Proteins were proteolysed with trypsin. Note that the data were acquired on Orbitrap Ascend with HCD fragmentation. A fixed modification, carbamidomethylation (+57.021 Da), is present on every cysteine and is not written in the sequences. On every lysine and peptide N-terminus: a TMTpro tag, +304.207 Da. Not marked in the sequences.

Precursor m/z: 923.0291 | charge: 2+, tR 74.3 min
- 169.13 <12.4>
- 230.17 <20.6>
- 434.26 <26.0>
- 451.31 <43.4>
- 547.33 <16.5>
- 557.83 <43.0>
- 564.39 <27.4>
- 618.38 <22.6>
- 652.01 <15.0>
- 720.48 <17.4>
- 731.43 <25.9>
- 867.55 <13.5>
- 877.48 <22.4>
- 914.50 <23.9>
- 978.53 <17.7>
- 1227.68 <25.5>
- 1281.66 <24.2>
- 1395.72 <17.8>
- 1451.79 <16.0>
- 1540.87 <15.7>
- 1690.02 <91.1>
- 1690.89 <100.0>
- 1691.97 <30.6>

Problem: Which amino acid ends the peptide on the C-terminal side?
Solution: Lysine, i.e. K.

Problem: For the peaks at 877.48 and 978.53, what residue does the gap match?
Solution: Subtraction gives 101.05, which matches the residue mass of threonine (T) (101.05).

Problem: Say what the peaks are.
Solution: {"451.31": "y(1) +K", "867.55": "y(5)", "434.26": "b(1) +E", "547.33": "b(2) +L", "618.38": "b(3) +A", "877.48": "b(5) +MQ", "978.53": "b(6) +T", "1281.66": "b(9) +FGV"}

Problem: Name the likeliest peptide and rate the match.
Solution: ELAMQTFGVLK (0.99)